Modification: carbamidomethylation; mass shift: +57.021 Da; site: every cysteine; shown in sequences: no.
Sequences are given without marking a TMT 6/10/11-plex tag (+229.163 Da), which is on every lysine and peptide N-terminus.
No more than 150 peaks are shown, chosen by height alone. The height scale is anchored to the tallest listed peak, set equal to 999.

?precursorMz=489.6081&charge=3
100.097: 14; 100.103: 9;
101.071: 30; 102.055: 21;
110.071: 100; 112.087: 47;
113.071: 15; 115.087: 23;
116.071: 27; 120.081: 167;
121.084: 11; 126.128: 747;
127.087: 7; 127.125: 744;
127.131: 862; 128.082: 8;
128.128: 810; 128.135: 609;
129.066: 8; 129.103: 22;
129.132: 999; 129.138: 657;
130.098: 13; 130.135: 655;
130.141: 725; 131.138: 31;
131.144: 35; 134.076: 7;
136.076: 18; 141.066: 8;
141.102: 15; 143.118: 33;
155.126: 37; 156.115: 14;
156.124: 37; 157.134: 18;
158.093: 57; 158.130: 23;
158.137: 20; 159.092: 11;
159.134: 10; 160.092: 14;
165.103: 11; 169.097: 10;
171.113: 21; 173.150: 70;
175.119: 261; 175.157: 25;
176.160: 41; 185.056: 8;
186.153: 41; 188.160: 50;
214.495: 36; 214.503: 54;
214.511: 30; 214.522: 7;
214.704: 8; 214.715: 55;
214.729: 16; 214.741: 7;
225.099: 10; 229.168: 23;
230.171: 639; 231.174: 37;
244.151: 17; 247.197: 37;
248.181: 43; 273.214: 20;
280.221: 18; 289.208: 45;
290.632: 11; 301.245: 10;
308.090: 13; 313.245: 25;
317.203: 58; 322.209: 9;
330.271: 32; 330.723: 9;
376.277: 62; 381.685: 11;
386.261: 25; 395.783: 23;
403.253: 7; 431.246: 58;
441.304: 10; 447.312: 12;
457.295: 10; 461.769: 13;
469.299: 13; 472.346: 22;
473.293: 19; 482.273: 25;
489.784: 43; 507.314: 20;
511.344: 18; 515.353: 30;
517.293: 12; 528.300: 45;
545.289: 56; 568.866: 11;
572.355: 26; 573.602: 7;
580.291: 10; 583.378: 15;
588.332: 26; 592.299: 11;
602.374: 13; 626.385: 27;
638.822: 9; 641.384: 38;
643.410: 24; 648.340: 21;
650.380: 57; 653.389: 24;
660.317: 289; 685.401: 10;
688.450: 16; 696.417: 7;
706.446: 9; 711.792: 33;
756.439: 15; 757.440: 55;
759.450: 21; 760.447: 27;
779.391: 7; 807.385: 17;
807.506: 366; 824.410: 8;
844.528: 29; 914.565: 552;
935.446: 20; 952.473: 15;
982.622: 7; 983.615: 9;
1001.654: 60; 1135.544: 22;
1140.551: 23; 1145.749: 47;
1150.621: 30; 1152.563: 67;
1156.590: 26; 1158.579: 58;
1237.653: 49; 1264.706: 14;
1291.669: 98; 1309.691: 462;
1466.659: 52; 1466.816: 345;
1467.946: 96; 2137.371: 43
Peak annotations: immonium Q 101.071; immonium R-NH3 112.087; immonium F 120.081; immonium F 13C 121.084; tag reporter 126.128; tag reporter 127.125; tag reporter 127.131; tag reporter 128.128; tag reporter 128.135; tag reporter 129.132; tag reporter 129.138; tag reporter 130.135; tag reporter 130.141; tag reporter 131.138; tag reporter 131.144; y1-NH3 158.093; y1 175.119; tag ion 230.171; tag ion 13C 231.174; a1 289.208; b1 317.203; y3-NH3++ 322.209; y3++ 330.723; a2 403.253; b2 431.246; y5++ 461.769; y2-NH3 515.353; a3 517.293; b3 545.289; y3-NH3 643.410; b4 660.317; a5 779.391; b5 807.385; y4 807.506; b6 935.446; y7 1150.621; p 1466.816
Candidate: SNNDFQKR
Estimated probability: 99%
PTMs: only the fixed ones
Calculated mass: 1465.8043 Da
Precursor error: -1.3 ppm
Bond coverage: 7 of 7
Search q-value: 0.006
Protein: Thyroid hormone receptor-associated protein 3 (THRAP3, Q9Y2W1)
Location: 856-863
Measured neutral mass: 1465.802 Da
Cleavage: one end was not made by the enzyme
Residues whose order the peaks leave open: none

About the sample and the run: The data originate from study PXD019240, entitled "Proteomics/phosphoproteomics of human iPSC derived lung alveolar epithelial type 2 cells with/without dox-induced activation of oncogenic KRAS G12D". This one is from Homo sapiens. Tryptic digestion, TMT 10-plex labelling of eight samples, pooling, basic reversed-phase HPLC into 12 fractions; each fraction analysed directly for proteome and after phosphopeptide enrichment; HCD on Q Exactive HF-X; MaxQuant/Andromeda peak lists. Recorded for this sample: strain: iPSC line with NKX2-1 GFP and SFTPC tdTomato reporters; material: iPSC-derived alveolar epithelial type 2 cells; genotype: doxycycline-inducible KRAS G12D in AAVS1; extract: whole proteome; tmt mix: doxycycline vs vehicle. The proteins had been digested by trypsin. Tandem mass spectra were obtained on Q Exactive HF-X. Fragments with a clear isotope pattern were recalculated as singly charged ions.